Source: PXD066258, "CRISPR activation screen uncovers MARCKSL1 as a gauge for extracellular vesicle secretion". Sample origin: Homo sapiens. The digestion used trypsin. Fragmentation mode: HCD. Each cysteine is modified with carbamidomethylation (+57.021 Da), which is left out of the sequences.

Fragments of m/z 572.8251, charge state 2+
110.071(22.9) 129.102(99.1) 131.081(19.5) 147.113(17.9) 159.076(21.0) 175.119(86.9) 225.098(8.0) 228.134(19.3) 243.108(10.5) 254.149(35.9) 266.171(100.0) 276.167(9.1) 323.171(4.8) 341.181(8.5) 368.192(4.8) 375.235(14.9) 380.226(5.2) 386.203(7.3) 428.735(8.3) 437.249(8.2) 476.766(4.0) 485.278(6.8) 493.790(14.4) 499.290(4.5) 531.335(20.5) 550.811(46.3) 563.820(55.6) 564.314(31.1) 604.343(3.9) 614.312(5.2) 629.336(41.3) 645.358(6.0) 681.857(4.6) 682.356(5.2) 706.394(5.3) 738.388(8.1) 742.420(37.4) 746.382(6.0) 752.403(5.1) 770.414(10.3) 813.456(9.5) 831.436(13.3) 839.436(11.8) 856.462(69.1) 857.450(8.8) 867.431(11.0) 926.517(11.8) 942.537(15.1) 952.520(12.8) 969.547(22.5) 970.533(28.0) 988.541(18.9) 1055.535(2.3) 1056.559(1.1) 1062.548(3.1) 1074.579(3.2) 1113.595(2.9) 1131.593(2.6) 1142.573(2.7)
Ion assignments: [(175.119, "y(1)+"), (276.167, "y(2)+"), (375.235, "y(3)+"), (531.335, "y(4)+"), (380.226, "y(6)++"), (437.249, "y(7)++"), (493.790, "y(8)++"), (159.076, "b(2)+"), (386.203, "b(4)+"), (499.290, "b(5)+"), (614.312, "b(6)+"), (770.414, "b(7)+"), (970.533, "b(9)+"), (629.336, "y(5)-NH3+"), (742.420, "y(6)-NH3+"), (856.462, "y(7)-NH3+"), (428.735, "y(7)-NH3++"), (969.547, "y(8)-NH3+"), (485.278, "y(8)-NH3++"), (254.149, "b(3)-H2O+"), (368.192, "b(4)-H2O+"), (752.403, "b(7)-H2O+"), (952.520, "b(9)-H2O+"), (476.766, "b(9)-H2O++"), (131.081, "a(2)+"), (942.537, "a(9)+"), (563.820, "precursor-H2O++"), (564.314, "precursor-NH3++"), (228.134, "internal-LN")]
Top hit: GTLNLDRVTR (near certain)
Chemical formula: C47H85N17O16; Precursor error: -0.3 ppm; Bond coverage: 8 of 9; Precursor neutral mass: 1143.636 Da; Specificity: one end was not made by the enzyme